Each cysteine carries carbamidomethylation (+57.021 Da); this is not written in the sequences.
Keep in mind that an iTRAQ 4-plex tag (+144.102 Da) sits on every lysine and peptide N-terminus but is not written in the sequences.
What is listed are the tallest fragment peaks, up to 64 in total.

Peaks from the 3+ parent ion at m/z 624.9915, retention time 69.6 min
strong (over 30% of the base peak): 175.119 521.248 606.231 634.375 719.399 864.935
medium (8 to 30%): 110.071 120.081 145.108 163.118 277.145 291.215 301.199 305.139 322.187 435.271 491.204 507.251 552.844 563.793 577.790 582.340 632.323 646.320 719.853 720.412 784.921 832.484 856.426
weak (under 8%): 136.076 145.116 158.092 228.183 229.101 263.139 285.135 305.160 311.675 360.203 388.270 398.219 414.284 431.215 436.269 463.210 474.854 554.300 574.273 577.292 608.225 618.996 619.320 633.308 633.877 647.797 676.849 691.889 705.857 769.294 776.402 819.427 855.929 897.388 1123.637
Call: CGEDYKLHFIFR
Confidence: firm, 99%
Modifications: only the fixed ones; Formula: C81[13C]6H129N21[15N]2O21S; Monoisotopic mass: 1871.9596 Da; Intensity explained: 70%; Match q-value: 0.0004; Observed mass: 1871.953 Da; Order not fixed by the main ion series: G2-E3
Assignments:
ion	m/z
y1 +R	175.119
y2 +F	322.187
y3 +I	435.271
y4 +F	582.340
y5 +H	719.399
y5²⁺	360.203
y6 +L	832.484
y7²⁺ +K	552.844
y8²⁺ +Y	634.375
y9²⁺ +D	691.889
y11²⁺ +GE	784.921
b1 +C	305.139
b3 +GE	491.204
b4 +D	606.231
b5 +Y	769.294
b6²⁺ +K	521.248
b7²⁺ +L	577.790
b8²⁺ +H	646.320
b9²⁺ +F	719.853
b10²⁺ +I	776.402
y1-NH3	158.092
y2-NH3	305.160
a1	277.145
a3	463.210
prec-H2O³⁺	618.996
prec-NH3³⁺	619.320
internal HF	285.135
internal LHF	398.219
internal YK	436.269
imm H	110.071
imm F	120.081
imm Y	136.076
whole tag	145.108
y5 iso1	720.412

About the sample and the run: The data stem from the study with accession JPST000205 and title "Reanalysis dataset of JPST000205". The sample analysed here came from Homo sapiens. Sample conditions: strain: HCT116; material: cells; health: colorectal cancer; itraq mix: metastatic clone (116, 117) vs non-metastatic parent clone (114, 115). Proteins were subjected to digestion with trypsin. The instrument was LTQ Orbitrap Velos.